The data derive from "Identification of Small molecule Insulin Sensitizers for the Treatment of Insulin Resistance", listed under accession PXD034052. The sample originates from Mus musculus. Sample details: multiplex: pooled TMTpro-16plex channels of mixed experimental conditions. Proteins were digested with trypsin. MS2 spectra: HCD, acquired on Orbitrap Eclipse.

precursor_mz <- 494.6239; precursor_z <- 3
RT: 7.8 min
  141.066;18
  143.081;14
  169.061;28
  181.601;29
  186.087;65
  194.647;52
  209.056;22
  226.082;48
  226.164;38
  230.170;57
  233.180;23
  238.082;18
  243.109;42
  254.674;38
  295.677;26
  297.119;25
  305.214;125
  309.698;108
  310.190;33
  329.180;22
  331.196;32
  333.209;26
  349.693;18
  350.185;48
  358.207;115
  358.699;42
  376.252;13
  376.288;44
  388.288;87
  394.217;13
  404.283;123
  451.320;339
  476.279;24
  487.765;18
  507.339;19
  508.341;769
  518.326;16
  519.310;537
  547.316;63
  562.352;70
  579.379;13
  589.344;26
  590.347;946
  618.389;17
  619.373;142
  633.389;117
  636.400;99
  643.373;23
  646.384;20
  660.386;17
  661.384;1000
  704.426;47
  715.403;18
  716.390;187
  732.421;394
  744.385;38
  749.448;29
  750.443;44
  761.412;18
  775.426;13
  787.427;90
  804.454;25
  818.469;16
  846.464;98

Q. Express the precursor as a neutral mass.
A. It is 1480.850 Da, since (m/z − 1.00728) × 3 gives that value.

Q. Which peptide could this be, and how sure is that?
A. [+304.2071]-VDAAANQGK[+304.2071], 99%

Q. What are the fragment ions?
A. y1 = 451.32 | y1++ = 226.16 | y2 = 508.34 | y2++ = 254.67 | y3 = 636.40 | y4 = 750.44 | b1 = 404.28 | b2 = 519.31 | b3 = 590.35 | b4 = 661.38 | b5 = 732.42 | b6 = 846.46 | y3-H2O = 618.39 | y3-NH3 = 619.37 | y3-NH3++ = 310.19 | y5-NH3 = 804.45 | b4-H2O = 643.37 | a1 = 376.29 | a3 = 562.35 | a4 = 633.39 | a5 = 704.43 | a6 = 818.47 | int. AA = 143.08 | int. AN = 186.09 | int. NQ = 243.11 | tag ion = 305.21

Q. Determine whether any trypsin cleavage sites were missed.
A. Zero missed sites.

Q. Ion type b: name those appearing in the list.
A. b1, b2, b3, b4, b5 and b6.

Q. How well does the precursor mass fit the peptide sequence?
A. The theoretical m/z is 494.6238, which gives an error of +0.3 ppm.